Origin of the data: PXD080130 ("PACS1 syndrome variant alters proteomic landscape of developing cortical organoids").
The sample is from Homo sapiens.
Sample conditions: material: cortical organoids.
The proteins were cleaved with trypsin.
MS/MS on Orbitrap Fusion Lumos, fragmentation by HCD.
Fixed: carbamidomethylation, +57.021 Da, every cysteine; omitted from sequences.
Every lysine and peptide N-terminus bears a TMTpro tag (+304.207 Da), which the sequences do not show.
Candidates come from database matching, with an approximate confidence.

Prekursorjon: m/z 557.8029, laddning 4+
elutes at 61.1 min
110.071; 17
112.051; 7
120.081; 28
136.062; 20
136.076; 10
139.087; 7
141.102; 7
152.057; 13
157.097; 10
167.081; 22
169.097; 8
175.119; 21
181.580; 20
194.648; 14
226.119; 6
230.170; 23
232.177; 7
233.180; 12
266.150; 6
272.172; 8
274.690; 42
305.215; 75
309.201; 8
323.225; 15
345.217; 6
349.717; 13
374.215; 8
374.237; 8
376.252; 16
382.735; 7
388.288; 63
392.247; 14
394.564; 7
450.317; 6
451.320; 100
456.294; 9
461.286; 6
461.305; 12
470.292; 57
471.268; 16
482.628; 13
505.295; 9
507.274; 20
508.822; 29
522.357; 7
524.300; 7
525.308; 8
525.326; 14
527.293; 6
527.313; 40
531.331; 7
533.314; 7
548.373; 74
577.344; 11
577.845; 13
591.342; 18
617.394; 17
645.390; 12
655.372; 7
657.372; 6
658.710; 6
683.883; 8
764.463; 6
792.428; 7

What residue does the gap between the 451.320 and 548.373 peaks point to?
The gap equals 97.053 and corresponds to proline (P), which has a residue mass of 97.053.

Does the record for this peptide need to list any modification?
Yes (phosphorylation on S9).

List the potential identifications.
SDKNQQGFS[Phospho]PK
Reliability: 99%
Runners-up: nothing close

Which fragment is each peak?
m/z 120.08: F immonium
m/z 274.69: y2++
m/z 305.22: whole tag
m/z 309.20: y3-H3PO4++
m/z 382.74: y4-H3PO4++
m/z 392.25: b1
m/z 451.32: y1
m/z 461.29: b3-H2O++
m/z 470.29: b3++
m/z 507.27: b2
m/z 527.31: b4++
m/z 533.31: precursor-H3PO4++++
m/z 548.37: y2
m/z 591.34: b5++
m/z 617.39: y3-H3PO4
m/z 655.37: b6++
m/z 683.88: b7++
m/z 764.46: y4-H3PO4

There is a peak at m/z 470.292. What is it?
m/z 470.292 is labelled b3++, which refers to the first 3 residues (SDK), charge 2+.

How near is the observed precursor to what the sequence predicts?
The calculated m/z comes out at 557.8028, for an error of +0.2 ppm.

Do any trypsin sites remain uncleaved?
The enzyme failed to cut after K3, giving a count of 1.

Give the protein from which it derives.
Kinesin-like protein KIF15 (KIF15, Q9NS87), residues 560 to 570.